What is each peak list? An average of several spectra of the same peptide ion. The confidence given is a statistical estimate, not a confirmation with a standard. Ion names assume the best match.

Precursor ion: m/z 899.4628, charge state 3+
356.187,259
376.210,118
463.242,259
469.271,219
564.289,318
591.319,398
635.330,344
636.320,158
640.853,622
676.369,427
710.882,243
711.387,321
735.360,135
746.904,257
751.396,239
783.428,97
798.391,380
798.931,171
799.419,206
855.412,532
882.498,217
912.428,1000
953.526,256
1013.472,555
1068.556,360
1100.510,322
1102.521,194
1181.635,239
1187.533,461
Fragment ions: 376.210 y4; 463.242 y5; 564.289 y6; 635.330 y7; 798.391 y8; 855.412 y9; 912.428 y10; 1013.472 y11; 1100.510 y12; 1187.533 y13; 356.187 b4; 469.271 b5; 882.498 b9; 953.526 b10; 1068.556 b11; 1181.635 b12; 751.396 b8-18
Peptide call: AVANINSVLADLVASASSTGGYATSTAGK, probability 99%
PTMs: none | Molecular formula: C114H190N32O43 | Share of listed intensity explained: 65% | Cleavages seen: 16 of 28

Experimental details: The sample analysed here came from Zea mays. Fragmentation = CID.